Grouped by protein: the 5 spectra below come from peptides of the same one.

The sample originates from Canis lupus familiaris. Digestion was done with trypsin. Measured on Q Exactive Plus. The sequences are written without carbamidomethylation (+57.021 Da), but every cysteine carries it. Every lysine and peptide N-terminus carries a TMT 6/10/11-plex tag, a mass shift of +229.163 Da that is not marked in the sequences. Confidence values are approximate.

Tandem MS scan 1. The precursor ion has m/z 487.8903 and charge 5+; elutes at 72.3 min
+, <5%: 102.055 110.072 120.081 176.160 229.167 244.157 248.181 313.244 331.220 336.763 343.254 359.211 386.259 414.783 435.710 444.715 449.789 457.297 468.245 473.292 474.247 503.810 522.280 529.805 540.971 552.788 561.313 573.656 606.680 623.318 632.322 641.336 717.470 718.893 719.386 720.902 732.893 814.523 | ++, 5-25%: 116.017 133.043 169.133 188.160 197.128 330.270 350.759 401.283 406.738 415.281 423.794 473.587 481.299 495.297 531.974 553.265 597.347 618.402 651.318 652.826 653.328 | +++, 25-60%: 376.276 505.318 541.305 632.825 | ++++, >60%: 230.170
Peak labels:
y1: 376.276
y2: 505.318
y3: 618.402
y4: 717.470
y5: 814.523
b1: 343.254
b2 2+: 350.759
b3 2+: 415.281
b4 2+: 495.297
b6 2+: 632.825
b7 3+: 541.305
b8 3+: 573.656
b9 3+: 606.680
y2-H2O 2+: 244.157
immonium E: 102.055
immonium C(cam): 133.043
whole tag: 230.170
Proposed peptide: LKECCDKPVLEK, probability 99%

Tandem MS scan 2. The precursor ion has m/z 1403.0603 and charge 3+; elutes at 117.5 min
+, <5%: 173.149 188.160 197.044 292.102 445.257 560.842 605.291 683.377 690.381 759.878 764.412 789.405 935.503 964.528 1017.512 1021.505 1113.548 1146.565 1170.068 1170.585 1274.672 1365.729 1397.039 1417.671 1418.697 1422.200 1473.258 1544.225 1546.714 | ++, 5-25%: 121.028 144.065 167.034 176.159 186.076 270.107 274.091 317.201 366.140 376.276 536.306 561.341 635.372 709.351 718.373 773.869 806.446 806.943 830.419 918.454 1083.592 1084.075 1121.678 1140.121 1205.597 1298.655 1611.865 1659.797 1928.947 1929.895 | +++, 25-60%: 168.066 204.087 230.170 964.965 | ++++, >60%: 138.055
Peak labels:
y1: 376.276
y2: 536.306
y3: 635.372
y4: 764.412
y5: 1121.678
y5 2+: 561.341
y7: 1365.729
y7 2+: 683.377
y9: 1611.865
y9 2+: 806.446
y15 2+: 1083.592
y16 2+: 1140.121
y19 2+: 1274.672
b1: 317.201
b2: 445.257
b3: 605.291
b4: 718.373
b5: 789.405
b6: 918.454
b7: 1017.512
b8: 1146.565
b10: 1417.671
b10 2+: 709.351
b11: 1546.714
b11 2+: 773.869
b12: 1659.797
b12 2+: 830.419
b15: 1928.947
b15 2+: 964.965
b16 2+: 1021.505
b18 2+: 1113.548
b19 2+: 1170.068
b20 2+: 1205.597
b22 2+: 1298.655
a4: 690.381
prec-H2O 3+: 1397.039
internal PGD: 270.107
whole tag: 230.170
y9 2+ 13C: 806.943
Proposed peptide: SQCLAEVERDELPGDLPSLAADFVEDKEVCK, probability 99%

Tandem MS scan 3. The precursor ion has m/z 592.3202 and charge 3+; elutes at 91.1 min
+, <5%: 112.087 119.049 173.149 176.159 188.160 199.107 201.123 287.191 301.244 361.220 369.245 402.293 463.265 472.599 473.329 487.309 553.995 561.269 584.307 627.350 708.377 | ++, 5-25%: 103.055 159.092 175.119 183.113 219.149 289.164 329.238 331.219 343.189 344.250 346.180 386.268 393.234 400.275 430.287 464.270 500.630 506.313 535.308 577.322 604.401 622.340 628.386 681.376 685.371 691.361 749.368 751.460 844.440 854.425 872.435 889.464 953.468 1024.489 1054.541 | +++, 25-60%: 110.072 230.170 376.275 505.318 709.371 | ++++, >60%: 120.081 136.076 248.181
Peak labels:
y1: 376.275
y2: 505.318
y4: 751.460
b1: 331.219
b2: 430.287
b3: 577.322
b5: 749.368
b7: 953.468
b8: 1024.489
y2-H2O: 487.309
b5-CH4SO: 685.371
b7-CH4SO: 889.464
a2: 402.293
immonium F: 120.081
whole tag: 230.170
Proposed peptide: TVM(ox)GDFGAFVEK, probability 99%

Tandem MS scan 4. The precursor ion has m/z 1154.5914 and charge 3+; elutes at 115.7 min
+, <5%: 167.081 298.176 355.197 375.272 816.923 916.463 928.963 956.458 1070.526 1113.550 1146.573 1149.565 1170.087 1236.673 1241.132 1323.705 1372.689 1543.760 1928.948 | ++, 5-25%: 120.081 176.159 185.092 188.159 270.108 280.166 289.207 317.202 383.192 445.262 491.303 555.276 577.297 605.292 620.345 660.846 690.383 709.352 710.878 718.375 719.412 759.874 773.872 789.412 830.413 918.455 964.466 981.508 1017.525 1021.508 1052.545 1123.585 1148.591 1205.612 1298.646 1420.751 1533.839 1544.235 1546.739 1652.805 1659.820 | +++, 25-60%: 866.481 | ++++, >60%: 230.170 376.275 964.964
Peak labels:
y1: 376.275
y2: 491.303
y3: 620.345
y4: 719.412
y5: 866.481
y6: 981.508
y7: 1052.545
y8: 1123.585
y9: 1236.673
y10: 1323.705
y11: 1420.751
y11 2+: 710.878
y12: 1533.839
y23 2+: 1372.689
b1: 317.202
b2: 445.262
b3: 605.292
b4: 718.375
b5: 789.412
b6: 918.455
b7: 1017.525
b8: 1146.573
b10 2+: 709.352
b11: 1546.739
b11 2+: 773.872
b12: 1659.820
b12 2+: 830.413
b15 2+: 964.964
b16 2+: 1021.508
b18 2+: 1113.550
b19 2+: 1170.087
b20 2+: 1205.612
b21 2+: 1241.132
b22 2+: 1298.646
b15-NH3 2+: 956.458
a1: 289.207
a3: 577.297
a4: 690.383
prec-H2O 3+: 1148.591
internal PS-H2O: 167.081
internal PS: 185.092
internal PGD: 270.108
internal LPS-H2O: 280.166
internal LPS: 298.176
internal LPGD: 383.192
internal PSLAAD: 555.276
immonium F: 120.081
whole tag: 230.170
Proposed peptide: SQCLAEVERDELPGDLPSLAADFVEDK, probability 99%

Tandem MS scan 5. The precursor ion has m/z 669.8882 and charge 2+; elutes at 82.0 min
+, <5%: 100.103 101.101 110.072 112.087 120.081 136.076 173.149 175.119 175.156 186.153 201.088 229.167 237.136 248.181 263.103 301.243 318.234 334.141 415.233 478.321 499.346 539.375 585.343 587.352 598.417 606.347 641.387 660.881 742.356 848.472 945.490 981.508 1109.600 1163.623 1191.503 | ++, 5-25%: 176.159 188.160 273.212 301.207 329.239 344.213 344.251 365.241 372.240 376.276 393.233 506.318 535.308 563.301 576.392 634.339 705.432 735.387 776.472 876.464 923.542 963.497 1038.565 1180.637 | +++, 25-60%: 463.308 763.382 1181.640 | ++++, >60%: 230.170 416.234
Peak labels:
y1: 376.276
y2: 463.308
y3: 576.392
y4: 705.432
y5: 776.472
y6: 923.542
y7: 1038.565
b1: 301.207
b2: 416.234
b3: 563.301
b4: 634.339
b5: 763.382
b6: 876.464
b7: 963.497
y4-H2O 2+: 344.213
b7-H2O: 945.490
a1: 273.212
a3: 535.308
a4: 606.347
a5: 735.387
a6: 848.472
prec-H2O 2+: 660.881
internal AE: 201.088
internal DF: 263.103
internal DFA: 334.141
immonium F: 120.081
whole tag: 230.170
Proposed peptide: ADFAEISK, probability 99%

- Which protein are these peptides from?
  Albumin (ALB, P49822).

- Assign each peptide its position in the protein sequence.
  ADFAEISK (250-257), LKECCDKPVLEK (299-310), SQCLAEVERDELPGDLPSLAADFVEDK (311-337), SQCLAEVERDELPGDLPSLAADFVEDKEVCK (311-341), TVMGDFGAFVEK (570-581).

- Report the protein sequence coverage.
  A total of 63 of 608 residues (10%).